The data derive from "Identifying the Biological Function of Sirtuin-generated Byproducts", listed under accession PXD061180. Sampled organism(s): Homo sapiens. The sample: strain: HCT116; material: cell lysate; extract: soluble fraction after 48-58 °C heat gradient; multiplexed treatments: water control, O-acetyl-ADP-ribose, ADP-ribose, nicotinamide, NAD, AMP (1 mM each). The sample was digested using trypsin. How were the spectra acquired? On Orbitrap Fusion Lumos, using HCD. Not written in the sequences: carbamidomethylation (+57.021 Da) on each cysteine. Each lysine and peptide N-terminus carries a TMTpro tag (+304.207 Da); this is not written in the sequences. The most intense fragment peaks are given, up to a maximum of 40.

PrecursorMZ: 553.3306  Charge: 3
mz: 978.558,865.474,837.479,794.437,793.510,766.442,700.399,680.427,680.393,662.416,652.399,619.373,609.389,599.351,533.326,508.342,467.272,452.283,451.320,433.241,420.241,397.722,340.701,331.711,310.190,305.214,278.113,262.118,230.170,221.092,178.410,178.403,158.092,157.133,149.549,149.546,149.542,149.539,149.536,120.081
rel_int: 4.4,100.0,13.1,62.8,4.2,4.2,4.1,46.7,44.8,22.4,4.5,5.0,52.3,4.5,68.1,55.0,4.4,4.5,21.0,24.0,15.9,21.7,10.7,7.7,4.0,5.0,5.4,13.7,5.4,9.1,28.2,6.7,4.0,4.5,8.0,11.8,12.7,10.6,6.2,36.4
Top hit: DLFNAIATGK - confident, 99%
Modifications: only the fixed ones; Error: +0.2 ppm; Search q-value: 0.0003; From protein: Catalase (CAT, P04040); Position in protein: 264-273; Protein's organism: Homo sapiens; Measured neutral mass: 1656.970 Da; Residues the ladder does not order: none
Matched peaks:
m/z 451.320: y1
m/z 508.342: y2
m/z 609.389: y3
m/z 680.427: y4
m/z 793.510: y5
m/z 420.241: b1
m/z 533.326: b2
m/z 680.393: b3
m/z 794.437: b4
m/z 865.474: b5
m/z 978.558: b6
m/z 662.416: y4-H2O
m/z 331.711: y4-H2O²⁺
m/z 652.399: a3
m/z 766.442: a4
m/z 837.479: a5
m/z 262.118: internal FN
m/z 120.081: immonium F
m/z 305.214: cleaved tag